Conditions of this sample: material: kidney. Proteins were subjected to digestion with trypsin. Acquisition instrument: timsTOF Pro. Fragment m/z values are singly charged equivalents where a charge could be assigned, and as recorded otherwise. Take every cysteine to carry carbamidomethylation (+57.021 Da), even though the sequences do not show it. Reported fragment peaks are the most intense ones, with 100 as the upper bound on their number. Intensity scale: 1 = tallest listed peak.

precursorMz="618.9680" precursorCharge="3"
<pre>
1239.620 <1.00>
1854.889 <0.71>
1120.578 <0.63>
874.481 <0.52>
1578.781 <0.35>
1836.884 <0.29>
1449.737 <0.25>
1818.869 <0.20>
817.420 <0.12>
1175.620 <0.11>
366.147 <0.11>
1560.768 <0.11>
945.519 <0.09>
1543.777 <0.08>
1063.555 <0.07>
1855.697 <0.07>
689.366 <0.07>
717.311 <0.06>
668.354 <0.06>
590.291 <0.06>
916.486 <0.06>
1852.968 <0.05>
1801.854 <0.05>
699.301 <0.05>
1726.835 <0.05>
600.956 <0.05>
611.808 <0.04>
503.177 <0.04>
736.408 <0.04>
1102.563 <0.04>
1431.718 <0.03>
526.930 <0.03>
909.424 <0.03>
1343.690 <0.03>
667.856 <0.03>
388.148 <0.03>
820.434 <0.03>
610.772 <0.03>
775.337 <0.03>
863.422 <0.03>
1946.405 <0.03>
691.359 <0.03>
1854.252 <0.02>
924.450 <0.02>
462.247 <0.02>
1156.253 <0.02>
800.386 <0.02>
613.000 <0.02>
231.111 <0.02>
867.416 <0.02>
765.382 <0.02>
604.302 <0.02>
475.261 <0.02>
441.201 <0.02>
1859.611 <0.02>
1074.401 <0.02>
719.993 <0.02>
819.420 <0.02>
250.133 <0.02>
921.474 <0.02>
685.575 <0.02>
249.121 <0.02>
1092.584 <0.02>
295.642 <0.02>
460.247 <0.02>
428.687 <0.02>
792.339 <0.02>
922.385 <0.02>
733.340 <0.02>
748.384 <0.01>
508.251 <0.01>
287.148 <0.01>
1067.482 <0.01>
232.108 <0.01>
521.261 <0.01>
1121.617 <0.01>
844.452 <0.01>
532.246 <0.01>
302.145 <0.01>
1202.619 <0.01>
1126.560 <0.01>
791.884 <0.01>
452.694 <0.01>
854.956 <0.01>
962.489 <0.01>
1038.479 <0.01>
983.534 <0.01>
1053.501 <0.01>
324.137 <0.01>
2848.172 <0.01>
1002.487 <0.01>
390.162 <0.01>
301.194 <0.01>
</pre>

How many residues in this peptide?
Length: 15 residues.

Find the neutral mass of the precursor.
Using (m/z − 1.00728) × 3, the mass is 1853.882 Da.

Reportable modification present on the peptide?
Yes, the following: hydroxyisobutyrylation on K5.

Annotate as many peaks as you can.
y4+ = 475.26 | y5+ = 590.29 | y6+ = 689.37 | y7+ = 817.42 | y8+ = 916.49 | y9+ = 1063.56 | y10+ = 1120.58 | y11++ = 667.86 | y12+ = 1449.74 | y13+ = 1578.78 | y13+++ = 526.93 | y14++ = 863.42 | b6+ = 792.34 | b8+ = 1038.48 | y7-NH3+ = 800.39 | y10-H2O+ = 1102.56 | y12-H2O+ = 1431.72 | y13-H2O+ = 1560.77 | b3-H2O+ = 388.15 | b4-H2O+ = 503.18 | b5-H2O+ = 717.31 | b7-NH3+ = 922.39 | a2+ = 249.12 | parent+ = 1854.89

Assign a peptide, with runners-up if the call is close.
1) EFEDK(hib)GFVQVDDGRK, 90%